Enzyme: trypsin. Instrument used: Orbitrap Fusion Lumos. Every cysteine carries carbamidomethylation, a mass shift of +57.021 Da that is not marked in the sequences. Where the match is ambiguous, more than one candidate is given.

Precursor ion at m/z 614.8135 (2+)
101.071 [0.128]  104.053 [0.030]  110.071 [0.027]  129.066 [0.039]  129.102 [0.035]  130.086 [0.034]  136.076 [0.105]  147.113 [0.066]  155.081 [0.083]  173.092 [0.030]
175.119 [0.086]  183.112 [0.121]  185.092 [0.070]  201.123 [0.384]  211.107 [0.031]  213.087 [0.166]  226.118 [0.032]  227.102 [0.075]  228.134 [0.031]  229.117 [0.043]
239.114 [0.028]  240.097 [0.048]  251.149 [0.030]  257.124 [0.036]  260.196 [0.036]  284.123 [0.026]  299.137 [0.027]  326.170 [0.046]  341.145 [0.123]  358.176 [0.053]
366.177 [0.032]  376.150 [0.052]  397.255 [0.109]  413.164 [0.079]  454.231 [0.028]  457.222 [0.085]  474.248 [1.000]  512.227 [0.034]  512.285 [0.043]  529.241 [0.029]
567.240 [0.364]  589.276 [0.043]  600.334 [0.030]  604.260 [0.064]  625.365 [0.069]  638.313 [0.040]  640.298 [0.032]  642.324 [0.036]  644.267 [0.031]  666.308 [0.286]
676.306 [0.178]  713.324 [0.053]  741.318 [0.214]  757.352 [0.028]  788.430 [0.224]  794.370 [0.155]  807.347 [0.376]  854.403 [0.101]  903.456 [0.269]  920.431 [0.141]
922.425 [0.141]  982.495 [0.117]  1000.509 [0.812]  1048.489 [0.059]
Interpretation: EVPDYLDHIK
Match confidence: secure
Other possibilities: none close
Modified residues: none | Theoretical neutral mass: 1227.6136 Da | Precursor error: -0.9 ppm | Intensity explained: 38% | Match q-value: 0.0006 | Neutral mass: 1227.612 Da
Peak identities: immonium H 110.07, y_1-H2O 129.10, y_1-NH3 130.09, immonium Y 136.08, y_1 147.11, a_2 201.12, b_2-H2O 211.11, b_2 229.12, y_2 260.20, b_3 326.17, int(LDH) 366.18, int(PDY) 376.15, y_3 397.26, y_4 512.29, int(YLDH) 529.24, b_5 604.26, y_5 625.37, int(PDYLDH) 741.32, y_6 788.43, y_7 903.46, y_8-H2O 982.50, y_8 1000.51